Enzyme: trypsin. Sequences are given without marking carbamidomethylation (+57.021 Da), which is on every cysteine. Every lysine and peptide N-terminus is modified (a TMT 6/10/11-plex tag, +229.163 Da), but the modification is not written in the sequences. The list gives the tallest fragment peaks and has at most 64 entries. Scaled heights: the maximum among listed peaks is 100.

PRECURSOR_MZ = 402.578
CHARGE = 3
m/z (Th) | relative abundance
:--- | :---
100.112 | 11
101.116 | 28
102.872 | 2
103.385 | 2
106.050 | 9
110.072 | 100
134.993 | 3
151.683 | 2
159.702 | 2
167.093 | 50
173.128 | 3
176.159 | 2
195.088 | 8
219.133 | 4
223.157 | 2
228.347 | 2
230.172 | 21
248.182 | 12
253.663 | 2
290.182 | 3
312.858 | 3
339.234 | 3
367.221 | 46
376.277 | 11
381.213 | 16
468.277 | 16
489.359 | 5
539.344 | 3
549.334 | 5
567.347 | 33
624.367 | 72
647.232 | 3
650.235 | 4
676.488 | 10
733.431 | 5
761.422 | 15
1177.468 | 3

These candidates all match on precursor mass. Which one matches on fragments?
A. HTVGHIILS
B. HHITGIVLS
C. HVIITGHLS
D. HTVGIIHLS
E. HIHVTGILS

A - HTVGHIILS.

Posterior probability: 0.99
Annotation: 106.050 [y1] | 219.133 [y2] | 468.277 [b2] | 567.347 [b3] | 624.367 [b4] | 761.422 [b5] | 381.213 [b5++] | 549.334 [b3-H2O] | 339.234 [a1] | 539.344 [a3] | 733.431 [a5] | 167.093 [internal-GH-CO] | 195.088 [internal-GH] | 110.072 [immonium H] | 230.172 [cleaved tag]